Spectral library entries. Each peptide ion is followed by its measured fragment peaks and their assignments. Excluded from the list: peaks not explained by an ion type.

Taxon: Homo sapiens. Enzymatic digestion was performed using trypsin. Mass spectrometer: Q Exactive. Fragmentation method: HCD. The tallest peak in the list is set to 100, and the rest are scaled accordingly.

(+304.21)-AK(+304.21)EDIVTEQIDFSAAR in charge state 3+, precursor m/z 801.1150
551.29  100 <y5>
526.82  61 <b4^2>
175.12  43 <y1>
583.36  21 <b5^2>
1349.71  19 <y12>
1137.55  18 <y10>
376.25  16 <b1>
632.89  16 <b6^2>
305.21  15 <cleaved tag>
120.08  13 <imm(F)>
907.46  13 <y8>
666.32  13 <y6>
1236.62  11 <y11>
158.09  9 <y1-NH3>
404.22  9 <y4>
229.13  8 <y2-NH3>
779.40  8 <y7>
348.26  7 <a1>
112.09  7 <imm(R-NH3)>
1036.51  7 <y9>
747.94  6 <b8^2>
101.07  6 <imm(Q)>
246.16  6 <y2>
683.42  5 <b7^2>
1464.73  5 <y13>
317.19  5 <y3>
811.97  5 <b9^2>
359.16  5 <TEQ internal>
Est. probability: 0.99